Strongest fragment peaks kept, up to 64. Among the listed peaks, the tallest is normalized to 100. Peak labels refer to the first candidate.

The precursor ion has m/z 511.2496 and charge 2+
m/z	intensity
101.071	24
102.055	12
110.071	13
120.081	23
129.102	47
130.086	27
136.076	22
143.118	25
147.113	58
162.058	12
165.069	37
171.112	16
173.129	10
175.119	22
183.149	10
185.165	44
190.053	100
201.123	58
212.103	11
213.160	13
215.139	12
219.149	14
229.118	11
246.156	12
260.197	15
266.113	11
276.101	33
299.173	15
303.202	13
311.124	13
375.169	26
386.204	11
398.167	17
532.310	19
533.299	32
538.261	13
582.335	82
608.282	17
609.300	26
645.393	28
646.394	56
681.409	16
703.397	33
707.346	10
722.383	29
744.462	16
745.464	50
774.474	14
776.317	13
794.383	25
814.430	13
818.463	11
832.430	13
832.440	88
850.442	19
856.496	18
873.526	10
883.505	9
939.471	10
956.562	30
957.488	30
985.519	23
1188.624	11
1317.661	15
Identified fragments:
y1: 147.11
y3: 303.20
y7: 703.40
y8: 832.44
b1: 190.05
b7: 776.32
y1-18: 129.10
y1-17: 130.09
y8-18: 814.43
a1: 162.06
imm(E): 102.06
Rank 1: (ac)-M(ox)EGITEGVK
Posterior probability: 0.99
Molecular formula: C42H72N10O17S | Precursor error: +4.8 ppm | Backbone bonds with an ion: 5 of 8 | Stretches of unproven order: G3-E6

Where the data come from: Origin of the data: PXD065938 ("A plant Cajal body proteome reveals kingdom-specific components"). Sample source (organism): Nicotiana benthamiana. Experimental condition: material: leaf nuclear fractions and isolated Cajal bodies; extract: fluorescence-activated sorted nuclei and particles, crosslink reversed; method: label-free, Orbitrap Exploris 480, top20 HCD; pooled peak list. The sample was digested using trypsin. Fragments with a clear isotope pattern were recalculated as singly charged ions.